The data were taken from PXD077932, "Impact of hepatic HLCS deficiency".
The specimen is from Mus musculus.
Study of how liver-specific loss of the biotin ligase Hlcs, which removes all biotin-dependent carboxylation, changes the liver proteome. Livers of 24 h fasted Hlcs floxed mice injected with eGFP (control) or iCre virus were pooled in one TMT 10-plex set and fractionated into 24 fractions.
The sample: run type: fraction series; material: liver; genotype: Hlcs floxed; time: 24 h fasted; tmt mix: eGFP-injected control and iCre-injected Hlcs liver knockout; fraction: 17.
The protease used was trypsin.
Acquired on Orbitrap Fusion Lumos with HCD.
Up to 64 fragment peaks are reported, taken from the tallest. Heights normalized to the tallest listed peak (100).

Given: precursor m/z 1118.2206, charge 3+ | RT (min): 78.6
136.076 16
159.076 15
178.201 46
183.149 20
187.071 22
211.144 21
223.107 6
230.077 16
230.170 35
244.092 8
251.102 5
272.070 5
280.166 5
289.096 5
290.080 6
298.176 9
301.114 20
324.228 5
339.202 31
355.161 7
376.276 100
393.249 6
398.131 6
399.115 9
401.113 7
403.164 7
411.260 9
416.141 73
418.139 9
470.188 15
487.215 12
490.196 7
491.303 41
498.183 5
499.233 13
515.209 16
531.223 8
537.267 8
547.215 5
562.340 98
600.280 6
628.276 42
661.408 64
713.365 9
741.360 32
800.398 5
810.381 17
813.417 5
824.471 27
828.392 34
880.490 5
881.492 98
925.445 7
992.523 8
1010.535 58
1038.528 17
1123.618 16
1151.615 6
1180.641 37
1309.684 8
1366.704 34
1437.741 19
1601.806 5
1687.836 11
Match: DANDVPIQC(cam)EISPLISYAGEGLEGYVADK(tmt) (99%)
Calculated monoisotopic mass: 3351.6383 Da
Mass error: +0.5 ppm
Backbone bonds with an ion: 17 of 28
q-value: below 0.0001
Precursor neutral mass: 3351.640 Da
Residues the ladder does not order: D1-A2, P6-I15, S16-Y17
Fragment matches: {"136.076": "immonium Y", "159.076": "a2", "183.149": "internal-PI-CO", "187.071": "b2", "211.144": "internal-PI", "223.107": "internal-SY-CO", "230.077": "internal-ND", "230.170": "tag ion", "244.092": "internal-GEG", "251.102": "internal-SY", "272.070": "internal-C(cam)E-H2O", "280.166": "internal-ISP-H2O", "289.096": "internal-QC(cam)", "290.080": "internal-C(cam)E", "298.176": "internal-ISP", "301.114": "b3", "324.228": "internal-PLI", "339.202": "internal-PIQ", "376.276": "y1", "398.131": "b4-H2O", "399.115": "b4-NH3", "403.164": "internal-C(cam)EI", "411.260": "internal-ISPL", "416.141": "b4", "418.139": "internal-QC(cam)E", "487.215": "a5", "490.196": "internal-C(cam)EIS", "491.303": "y2", "498.183": "b5-NH3", "499.233": "internal-PIQC(cam)", "515.209": "b5", "531.223": "internal-IQC(cam)E", "562.340": "y3", "628.276": "internal-PIQC(cam)E", "661.408": "y4", "741.360": "internal-PIQC(cam)EI", "824.471": "y5", "881.492": "y6", "992.523": "y7-H2O", "1010.535": "y7", "1123.618": "y8", "1180.641": "y9", "1309.684": "y10", "1366.704": "y11", "1437.741": "y12", "1687.836": "y14"}